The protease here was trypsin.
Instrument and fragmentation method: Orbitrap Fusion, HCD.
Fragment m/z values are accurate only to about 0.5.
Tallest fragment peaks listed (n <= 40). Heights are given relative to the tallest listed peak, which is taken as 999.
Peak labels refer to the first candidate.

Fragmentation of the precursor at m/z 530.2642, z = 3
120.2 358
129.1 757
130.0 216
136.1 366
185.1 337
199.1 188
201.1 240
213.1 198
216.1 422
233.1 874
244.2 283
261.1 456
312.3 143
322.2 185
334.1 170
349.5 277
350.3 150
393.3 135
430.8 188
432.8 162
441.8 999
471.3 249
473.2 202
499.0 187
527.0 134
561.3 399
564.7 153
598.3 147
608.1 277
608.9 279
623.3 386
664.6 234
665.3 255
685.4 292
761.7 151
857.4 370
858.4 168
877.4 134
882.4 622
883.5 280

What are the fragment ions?
immonium F	120.2
a2	233.1
b2	261.1
y7++	393.3
y8-H2O++	432.8
y8++	441.8
y9++	499.0
y5	561.3
y10++	564.7
b11++ or y11++	608.1
b12++	664.6
y8	882.4
y8 13C	883.5

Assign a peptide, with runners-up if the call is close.
1. LFLSMDPSHGEISR - confident

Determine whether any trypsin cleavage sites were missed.
No missed sites.

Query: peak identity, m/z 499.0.
m/z 499.0 is due to y9++, that is, the last 9 residues (DPSHGEISR), charge 2+.

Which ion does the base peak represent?
Assignment for m/z 441.8: y8++, i.e. the last 8 residues (PSHGEISR), charge 2+.